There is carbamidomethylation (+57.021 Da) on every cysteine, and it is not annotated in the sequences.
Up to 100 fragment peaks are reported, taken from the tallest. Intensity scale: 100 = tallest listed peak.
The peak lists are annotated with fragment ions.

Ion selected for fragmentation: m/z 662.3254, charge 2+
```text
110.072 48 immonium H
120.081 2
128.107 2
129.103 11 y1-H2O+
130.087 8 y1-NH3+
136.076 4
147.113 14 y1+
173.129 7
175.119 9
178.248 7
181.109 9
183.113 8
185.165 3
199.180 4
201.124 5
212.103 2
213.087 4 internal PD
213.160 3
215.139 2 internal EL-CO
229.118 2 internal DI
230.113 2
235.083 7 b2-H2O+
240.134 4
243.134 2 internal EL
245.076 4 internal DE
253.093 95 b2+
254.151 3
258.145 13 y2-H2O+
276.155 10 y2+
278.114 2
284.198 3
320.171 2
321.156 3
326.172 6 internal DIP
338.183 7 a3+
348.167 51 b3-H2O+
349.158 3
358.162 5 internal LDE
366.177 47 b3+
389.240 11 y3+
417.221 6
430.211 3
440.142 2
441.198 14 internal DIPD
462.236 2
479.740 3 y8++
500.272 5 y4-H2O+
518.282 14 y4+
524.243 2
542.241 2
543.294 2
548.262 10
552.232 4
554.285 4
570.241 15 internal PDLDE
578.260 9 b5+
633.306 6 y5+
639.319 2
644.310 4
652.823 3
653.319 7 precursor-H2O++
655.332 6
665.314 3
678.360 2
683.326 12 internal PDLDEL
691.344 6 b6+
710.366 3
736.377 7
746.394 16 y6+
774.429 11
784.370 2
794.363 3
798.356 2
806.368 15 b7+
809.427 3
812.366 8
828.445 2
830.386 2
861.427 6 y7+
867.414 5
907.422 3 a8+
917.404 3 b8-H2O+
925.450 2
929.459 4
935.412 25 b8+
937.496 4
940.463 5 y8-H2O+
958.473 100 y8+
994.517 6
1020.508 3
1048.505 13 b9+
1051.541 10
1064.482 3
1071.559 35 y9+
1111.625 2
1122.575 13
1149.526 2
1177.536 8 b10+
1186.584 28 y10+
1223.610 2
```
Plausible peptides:
* HDIPDLDELEK (prob. 99%)
Chemical formula: C57H90N14O22
Monoisotopic mass: 1322.6354 Da
Precursor mass error: +0.6 ppm
Matched intensity: 74%
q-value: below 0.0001
Order taken from the database: none
Another precursor seems to contribute: VTAGGYIIMGGGAR (2+), giving y1+ (175.119) | b2+ (201.124) | y5+ (417.221) | y6+ (548.262) | y8+ (774.429) | y9+ (937.496) | y10+ (994.517) | y11+ (1051.541) | y12+ (1122.575)

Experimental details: The specimen is from Moorella thermoacetica ATCC 39073. Experimental condition: strain: ATCC 39073. enzyme=trypsin. Which instrument and fragmentation? Orbitrap Fusion Lumos and HCD.